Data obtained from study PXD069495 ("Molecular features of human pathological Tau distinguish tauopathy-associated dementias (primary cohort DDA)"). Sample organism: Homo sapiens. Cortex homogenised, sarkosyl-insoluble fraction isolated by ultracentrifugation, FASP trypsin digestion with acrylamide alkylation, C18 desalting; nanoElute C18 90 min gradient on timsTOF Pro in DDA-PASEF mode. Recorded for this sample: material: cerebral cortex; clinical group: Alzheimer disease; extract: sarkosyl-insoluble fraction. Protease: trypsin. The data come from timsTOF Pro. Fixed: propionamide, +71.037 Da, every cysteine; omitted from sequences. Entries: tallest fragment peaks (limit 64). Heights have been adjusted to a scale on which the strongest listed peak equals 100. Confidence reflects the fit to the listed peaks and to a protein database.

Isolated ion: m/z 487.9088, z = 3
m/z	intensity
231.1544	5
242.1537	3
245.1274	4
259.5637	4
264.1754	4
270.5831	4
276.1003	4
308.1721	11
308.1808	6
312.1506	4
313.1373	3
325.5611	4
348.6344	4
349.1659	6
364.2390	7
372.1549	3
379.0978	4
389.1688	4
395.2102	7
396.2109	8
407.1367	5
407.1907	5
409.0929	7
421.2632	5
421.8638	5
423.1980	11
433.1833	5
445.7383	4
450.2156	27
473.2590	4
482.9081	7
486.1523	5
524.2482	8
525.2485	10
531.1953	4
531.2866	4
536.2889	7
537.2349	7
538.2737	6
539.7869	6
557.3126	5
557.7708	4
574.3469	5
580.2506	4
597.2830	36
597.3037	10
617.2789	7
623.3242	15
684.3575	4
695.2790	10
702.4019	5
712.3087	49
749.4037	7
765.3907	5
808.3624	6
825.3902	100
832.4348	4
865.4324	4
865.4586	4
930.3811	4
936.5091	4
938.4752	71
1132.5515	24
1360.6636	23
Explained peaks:
- 276.1003: TC internal
- 308.1721: LGH internal
- 312.1506: b3-18
- 349.1659: y2
- 423.1980: DLGH internal
- 433.1833: y3-17
- 450.2156: y3
- 524.2482: b5
- 538.2737: y8^2+
- 557.7708: y9-18^2+
- 580.2506: y4-17
- 597.2830: y4
- 623.3242: y10^2+
- 695.2790: y5-17
- 712.3087: y5
- 808.3624: y6-17
- 825.3902: y6
- 865.4324: b8
- 938.4752: y7
- 1132.5515: y9
- 1360.6636: y11
Assignment: TDLGHILDFTCR
Assignment confidence: 0.99
Monoisotopic mass: 1460.7082 Da; Explained intensity: 65%; Bonds covered: 10 of 11; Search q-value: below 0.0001; Protein match: Nischarin (NISCH, Q9Y2I1); Location: 175-186; Precursor neutral mass: 1460.705 Da; Stretches of unproven order: C11-R12